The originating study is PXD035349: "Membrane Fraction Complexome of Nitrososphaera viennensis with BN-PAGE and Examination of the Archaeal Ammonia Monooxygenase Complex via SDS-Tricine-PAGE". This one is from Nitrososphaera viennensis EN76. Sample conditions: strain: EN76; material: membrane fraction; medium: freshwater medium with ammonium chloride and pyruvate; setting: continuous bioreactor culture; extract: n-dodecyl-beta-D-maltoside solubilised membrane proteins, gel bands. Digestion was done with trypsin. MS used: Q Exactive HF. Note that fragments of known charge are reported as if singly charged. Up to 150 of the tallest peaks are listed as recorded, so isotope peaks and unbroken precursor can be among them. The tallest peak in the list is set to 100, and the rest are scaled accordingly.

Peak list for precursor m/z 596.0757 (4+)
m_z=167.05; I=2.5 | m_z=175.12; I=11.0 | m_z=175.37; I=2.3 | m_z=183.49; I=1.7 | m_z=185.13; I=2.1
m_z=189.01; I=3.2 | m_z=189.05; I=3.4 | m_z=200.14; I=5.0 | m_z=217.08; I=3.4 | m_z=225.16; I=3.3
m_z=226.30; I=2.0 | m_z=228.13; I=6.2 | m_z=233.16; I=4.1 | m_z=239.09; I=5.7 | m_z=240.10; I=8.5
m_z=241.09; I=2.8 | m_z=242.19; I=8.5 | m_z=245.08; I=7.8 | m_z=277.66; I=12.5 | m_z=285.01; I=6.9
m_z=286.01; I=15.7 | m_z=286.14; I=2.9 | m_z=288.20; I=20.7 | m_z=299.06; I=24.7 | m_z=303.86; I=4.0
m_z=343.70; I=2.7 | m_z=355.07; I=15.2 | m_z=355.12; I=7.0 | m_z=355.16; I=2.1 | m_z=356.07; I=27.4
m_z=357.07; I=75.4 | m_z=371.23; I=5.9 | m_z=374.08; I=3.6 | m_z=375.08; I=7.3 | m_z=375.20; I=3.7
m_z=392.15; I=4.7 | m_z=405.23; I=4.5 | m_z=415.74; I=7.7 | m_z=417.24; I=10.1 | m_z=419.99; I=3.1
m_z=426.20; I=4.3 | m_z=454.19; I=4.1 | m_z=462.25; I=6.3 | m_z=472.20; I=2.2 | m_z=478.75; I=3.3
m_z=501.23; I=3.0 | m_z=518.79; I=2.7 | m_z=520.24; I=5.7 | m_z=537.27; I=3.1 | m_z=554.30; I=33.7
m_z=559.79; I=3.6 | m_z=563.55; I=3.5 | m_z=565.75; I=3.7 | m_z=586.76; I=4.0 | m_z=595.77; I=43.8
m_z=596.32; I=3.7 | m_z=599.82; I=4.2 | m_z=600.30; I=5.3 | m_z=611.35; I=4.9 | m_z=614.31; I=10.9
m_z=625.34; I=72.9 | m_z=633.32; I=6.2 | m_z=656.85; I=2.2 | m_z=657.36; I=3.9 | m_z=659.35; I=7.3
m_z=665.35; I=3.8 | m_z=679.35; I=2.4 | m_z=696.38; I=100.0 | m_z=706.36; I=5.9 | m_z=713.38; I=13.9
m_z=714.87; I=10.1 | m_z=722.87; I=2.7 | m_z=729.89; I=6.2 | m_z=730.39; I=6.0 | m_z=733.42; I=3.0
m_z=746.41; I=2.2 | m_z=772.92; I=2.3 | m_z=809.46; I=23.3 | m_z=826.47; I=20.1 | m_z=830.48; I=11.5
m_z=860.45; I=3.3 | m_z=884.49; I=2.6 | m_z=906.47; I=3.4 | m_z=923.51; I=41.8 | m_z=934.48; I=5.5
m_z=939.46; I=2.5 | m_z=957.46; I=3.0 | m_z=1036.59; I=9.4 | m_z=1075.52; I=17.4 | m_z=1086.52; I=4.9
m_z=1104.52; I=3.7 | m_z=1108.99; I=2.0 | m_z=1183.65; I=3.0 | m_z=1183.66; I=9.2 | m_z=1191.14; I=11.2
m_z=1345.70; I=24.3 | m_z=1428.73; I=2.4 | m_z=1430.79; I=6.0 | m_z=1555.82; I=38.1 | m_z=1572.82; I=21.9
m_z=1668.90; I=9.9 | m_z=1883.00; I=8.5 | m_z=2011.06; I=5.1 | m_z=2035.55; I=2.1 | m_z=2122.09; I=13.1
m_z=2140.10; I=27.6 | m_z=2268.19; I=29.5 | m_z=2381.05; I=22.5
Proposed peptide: LKEQDVIKDEFINIAAHELR
Confidence: 99%
Other candidates: none found
Elemental formula: C106H173N29O33
Theoretical neutral mass: 2380.2751 Da
Error: -0.6 ppm
Cleavages seen: 17 of 19
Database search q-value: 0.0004
Protein's organism: Nitrososphaera viennensis
Neutral mass: 2380.274 Da
Order not fixed by the main ion series: K8-E10
Fragment assignments:
- y1, 175.12
- internal IA, 185.13
- internal IN-28, 200.14
- internal DE-28, 217.08
- b2-17, 225.16
- internal IN, 228.13
- b2, 242.19
- internal DE, 245.08
- y4^2, 277.66
- y2, 288.20
- b3, 371.23
- internal FIN, 375.20
- internal DEF, 392.15
- y7^2, 405.23
- y3, 417.24
- y8^2, 462.25
- internal EQDV, 472.20
- internal KEQD, 501.23
- y9^2, 518.79
- internal KDEF, 520.24
- y4, 554.30
- b10^2, 599.82
- b5, 614.31
- y5, 625.34
- y6-17, 679.35
- y6, 696.38
- b6, 713.38
- b12^2, 729.89
- y7, 809.46
- b7, 826.47
- y15^2, 884.49
- y8-17, 906.47
- y8, 923.51
- y9, 1036.59
- y10, 1183.66
- p^2, 1191.14
- b11, 1345.70
- y13, 1555.82
- b13, 1572.82
- y14, 1668.90
- y16, 1883.00
- y17, 2011.06
- y18-18, 2122.09
- y18, 2140.10
- y19, 2268.19